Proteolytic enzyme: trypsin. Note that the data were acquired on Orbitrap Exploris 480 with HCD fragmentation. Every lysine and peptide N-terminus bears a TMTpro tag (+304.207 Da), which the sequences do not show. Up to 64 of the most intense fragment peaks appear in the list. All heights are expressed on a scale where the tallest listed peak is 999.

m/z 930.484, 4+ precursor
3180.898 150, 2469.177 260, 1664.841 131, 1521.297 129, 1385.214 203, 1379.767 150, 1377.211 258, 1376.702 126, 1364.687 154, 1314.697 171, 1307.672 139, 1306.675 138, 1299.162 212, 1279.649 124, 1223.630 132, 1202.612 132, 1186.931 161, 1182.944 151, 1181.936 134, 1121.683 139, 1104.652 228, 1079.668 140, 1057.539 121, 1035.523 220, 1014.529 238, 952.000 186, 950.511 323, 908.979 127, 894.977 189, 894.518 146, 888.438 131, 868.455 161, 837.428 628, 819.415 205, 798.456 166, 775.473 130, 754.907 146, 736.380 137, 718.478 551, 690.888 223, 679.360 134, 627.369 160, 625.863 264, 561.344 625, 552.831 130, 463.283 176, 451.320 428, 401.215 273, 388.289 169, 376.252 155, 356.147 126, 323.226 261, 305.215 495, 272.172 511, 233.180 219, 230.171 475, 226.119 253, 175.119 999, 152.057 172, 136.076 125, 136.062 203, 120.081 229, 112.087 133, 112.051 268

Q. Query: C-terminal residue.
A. Arginine, R.

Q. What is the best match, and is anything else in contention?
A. ASSEGTIPQVQREEPAPEEEEPLLLQRPER [98%]

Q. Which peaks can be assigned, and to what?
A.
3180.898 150 ?, 2469.177 260 ?, 1664.841 131 ?, 1521.297 129 ?, 1385.214 203 y23 2+, 1379.767 150 y11, 1377.211 258 y23-NH3 2+ isotope, 1376.702 126 y23-NH3 2+, 1364.687 154 ?, 1314.697 171 ?, 1307.672 139 ?, 1306.675 138 ?, 1299.162 212 ?, 1279.649 124 ?, 1223.630 132 ?, 1202.612 132 ?, 1186.931 161 ?, 1182.944 151 ?, 1181.936 134 ?, 1121.683 139 y9, 1104.652 228 y9-NH3, 1079.668 140 ?, 1057.539 121 ?, 1035.523 220 ?, 1014.529 238 ?, 952.000 186 y16 2+, 950.511 323 b7, 908.979 127 b14 2+, 894.977 189 ?, 894.518 146 y7-NH3, 888.438 131 ?, 868.455 161 ?, 837.428 628 b6, 819.415 205 ?, 798.456 166 y6, 775.473 130 ?, 754.907 146 y12 2+, 736.380 137 b5, 718.478 551 ?, 690.888 223 ?, 679.360 134 b4, 627.369 160 ?, 625.863 264 y10 2+, 561.344 625 y9 2+, 552.831 130 y9-NH3 2+, 463.283 176 b2, 451.320 428 ?, 401.215 273 y3, 388.289 169 ?, 376.252 155 b1, 356.147 126 int. EEP, 323.226 261 ?, 305.215 495 cleaved tag, 272.172 511 ?, 233.180 219 ?, 230.171 475 ?, 226.119 253 int. PQ, 175.119 999 y1, 152.057 172 ?, 136.076 125 ?, 136.062 203 ?, 120.081 229 ?, 112.087 133 R-NH3 immonium, 112.051 268 ?

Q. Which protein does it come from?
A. U3 small nucleolar RNA-associated protein 14 homolog A (UTP14A, Q9BVJ6), residues 478 to 507.

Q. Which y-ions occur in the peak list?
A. y1, y3, y6, y9, y10, y11, y12, y16 and y23.

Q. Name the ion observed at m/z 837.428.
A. m/z 837.428 is assigned as b6, that is, the first 6 residues (ASSEGT), charge 1+.